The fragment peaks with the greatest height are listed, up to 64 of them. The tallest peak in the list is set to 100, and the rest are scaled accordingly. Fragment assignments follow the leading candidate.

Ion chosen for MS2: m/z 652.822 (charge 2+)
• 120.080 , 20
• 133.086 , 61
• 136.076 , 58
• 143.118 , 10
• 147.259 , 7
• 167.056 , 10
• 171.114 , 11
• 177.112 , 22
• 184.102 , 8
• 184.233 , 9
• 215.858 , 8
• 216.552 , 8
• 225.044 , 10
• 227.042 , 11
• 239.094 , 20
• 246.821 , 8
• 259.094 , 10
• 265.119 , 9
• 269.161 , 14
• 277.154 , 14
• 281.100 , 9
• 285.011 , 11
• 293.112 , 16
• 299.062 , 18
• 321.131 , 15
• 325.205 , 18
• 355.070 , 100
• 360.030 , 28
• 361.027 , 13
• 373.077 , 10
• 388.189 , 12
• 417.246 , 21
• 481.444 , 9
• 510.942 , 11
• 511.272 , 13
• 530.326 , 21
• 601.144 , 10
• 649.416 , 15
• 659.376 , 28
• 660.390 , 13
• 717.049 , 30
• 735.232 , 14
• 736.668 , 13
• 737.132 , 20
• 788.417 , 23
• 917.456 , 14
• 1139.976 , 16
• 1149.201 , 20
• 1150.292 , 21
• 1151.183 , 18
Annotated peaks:
- Y immonium, 136.076
- y5, 659.376
- y6, 788.417
- y3, 417.246
- y4, 530.326
- y7, 917.456
- b3, 388.189
Hits:
1) [Gln->pyro-Glu]-QLYEEEIREL	0.99
Modifications: cyclisation to pyroglutamate on the N-terminus; Elemental formula: C58H89N13O21; Theoretical neutral mass: 1303.6296 Da; Intensity explained: 20%; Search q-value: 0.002; Source protein: Keratin, type II cytoskeletal 8 (KRT8, P05787); Taxon: Homo sapiens; Measured neutral mass: 1303.629 Da; Residues whose order the peaks leave open: Q1-Y3, R8-L10

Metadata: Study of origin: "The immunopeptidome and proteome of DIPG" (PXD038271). The sample analysed here came from Homo sapiens. Sample conditions: strain: SU-DIPG43; material: cultured cells; health: diffuse intrinsic pontine glioma; medium: tumor stem medium; extract: HLA-A2 peptide pull-down (BB7.2); method: Q Exactive Plus, nanoLC-MS/MS DDA. The peptides were analyzed without enzymatic digestion.